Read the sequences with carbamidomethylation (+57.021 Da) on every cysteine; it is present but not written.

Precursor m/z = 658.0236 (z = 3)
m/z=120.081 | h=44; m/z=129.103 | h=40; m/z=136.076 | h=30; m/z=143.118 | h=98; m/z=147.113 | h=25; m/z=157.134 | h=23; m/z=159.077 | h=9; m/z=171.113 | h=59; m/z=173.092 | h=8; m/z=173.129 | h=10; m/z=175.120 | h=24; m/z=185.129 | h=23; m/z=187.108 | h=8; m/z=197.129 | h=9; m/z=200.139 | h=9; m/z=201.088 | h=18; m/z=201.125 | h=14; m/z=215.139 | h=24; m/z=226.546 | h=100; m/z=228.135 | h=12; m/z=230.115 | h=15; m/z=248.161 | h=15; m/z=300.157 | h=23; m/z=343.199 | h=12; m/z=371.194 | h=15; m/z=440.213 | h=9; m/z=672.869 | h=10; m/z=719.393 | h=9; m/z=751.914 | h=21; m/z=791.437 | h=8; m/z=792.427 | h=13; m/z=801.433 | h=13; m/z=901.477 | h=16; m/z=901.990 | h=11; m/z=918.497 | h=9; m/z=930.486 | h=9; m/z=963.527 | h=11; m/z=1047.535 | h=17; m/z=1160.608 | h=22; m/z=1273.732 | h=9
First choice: AVEAVSAALLEQAKDVETK
Match confidence: 99%
Mods: none | Molecular formula: C85H146N22O31 | Theoretical neutral mass: 1971.0524 Da | Error: -1.8 ppm | Bonds covered: 11 of 18 | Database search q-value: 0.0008 | Order not shown by the fragments: A1-V2, S6-A7, A8-L9, Q12-A13, K14-E17
Peak assignments: y1-18 (129.103) | a2 (143.118) | y1 (147.113) | int. AL-28 (157.134) | int. SA (159.077) | b2 (171.113) | int. EA-28 (173.092) | int. AL (185.129) | int. VS (187.108) | int. AK (200.139) | int. EA (201.088) | int. SAA (230.115) | y2 (248.161) | b3 (300.157) | a4 (343.199) | b4 (371.194) | y12^2 (672.869) | y6 (719.393) | y14^2 (751.914) | y15-18^2 (792.427) | y15^2 (801.433) | y17^2 (901.477) | y8 (918.497) | y9 (1047.535) | y10 (1160.608)

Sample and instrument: Sample details: material: tomb wall material. Protein cleavage by trypsin. Acquisition was done on Orbitrap Exploris 480.